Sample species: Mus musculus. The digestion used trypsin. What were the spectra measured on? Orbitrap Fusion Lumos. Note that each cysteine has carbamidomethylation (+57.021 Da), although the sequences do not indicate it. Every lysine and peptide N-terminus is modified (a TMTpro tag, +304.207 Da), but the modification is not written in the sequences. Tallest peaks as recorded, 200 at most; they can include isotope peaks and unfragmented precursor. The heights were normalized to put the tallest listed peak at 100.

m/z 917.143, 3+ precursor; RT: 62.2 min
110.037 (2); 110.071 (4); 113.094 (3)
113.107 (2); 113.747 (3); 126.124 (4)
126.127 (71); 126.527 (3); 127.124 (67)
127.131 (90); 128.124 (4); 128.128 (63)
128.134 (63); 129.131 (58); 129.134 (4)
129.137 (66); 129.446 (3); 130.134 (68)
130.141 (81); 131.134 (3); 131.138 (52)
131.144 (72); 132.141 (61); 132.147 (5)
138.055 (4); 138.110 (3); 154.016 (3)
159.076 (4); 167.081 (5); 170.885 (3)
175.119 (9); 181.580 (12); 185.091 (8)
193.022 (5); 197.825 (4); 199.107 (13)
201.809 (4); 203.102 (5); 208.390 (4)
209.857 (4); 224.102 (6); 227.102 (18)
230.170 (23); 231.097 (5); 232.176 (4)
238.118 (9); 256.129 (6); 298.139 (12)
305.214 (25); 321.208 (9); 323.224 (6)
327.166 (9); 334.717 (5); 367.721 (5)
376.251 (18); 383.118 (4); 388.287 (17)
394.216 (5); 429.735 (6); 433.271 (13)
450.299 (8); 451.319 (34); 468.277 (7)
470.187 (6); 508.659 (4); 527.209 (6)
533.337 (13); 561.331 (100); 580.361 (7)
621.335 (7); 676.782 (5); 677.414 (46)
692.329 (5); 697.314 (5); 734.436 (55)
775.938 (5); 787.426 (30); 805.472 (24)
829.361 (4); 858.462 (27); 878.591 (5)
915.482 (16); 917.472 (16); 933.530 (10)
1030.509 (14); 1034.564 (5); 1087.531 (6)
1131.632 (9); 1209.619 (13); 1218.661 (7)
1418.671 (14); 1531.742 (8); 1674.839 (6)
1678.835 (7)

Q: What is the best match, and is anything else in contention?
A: AGQPEAGDGTTEISPTGAAGPEK 0.99

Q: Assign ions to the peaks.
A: reporter ion at 126.12, reporter ion at 126.13, reporter ion at 127.12, reporter ion at 127.13, reporter ion at 128.12, reporter ion at 128.13, reporter ion at 128.13, reporter ion at 129.13, reporter ion at 129.13, reporter ion at 129.14, reporter ion at 130.13, reporter ion at 130.14, reporter ion at 131.13, reporter ion at 131.14, reporter ion at 131.14, reporter ion at 132.14, reporter ion at 132.15, int GT at 159.08, int SP-H2O at 167.08, int SP at 185.09, int PT at 199.11, int TT at 203.10, int PE at 227.10, int TE at 231.10, int PTG-H2O at 238.12, int PTG at 256.13, int PEA at 298.14, whole tag at 305.21, int PTGA at 327.17, y(4)++ at 367.72, b(1) at 376.25, b(2) at 433.27, y(1) at 451.32, int PEAGD at 470.19, int PEAGDG at 527.21, a(3) at 533.34, b(3) at 561.33, y(2) at 580.36, y(3) at 677.41, y(4) at 734.44, b(5) at 787.43, y(5) at 805.47, b(6) at 858.46, b(7) at 915.48, y(7) at 933.53, b(8) at 1030.51, b(9) at 1087.53, y(9) at 1131.63, y(10) at 1218.66, b(12) at 1418.67, b(13) at 1531.74

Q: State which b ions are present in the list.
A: b1, b2, b3, b5, b6, b7, b8, b9, b12 and b13.

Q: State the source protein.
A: Ribosome biogenesis protein NOP53 (Nop53, Q8BK35), residues 316 to 338.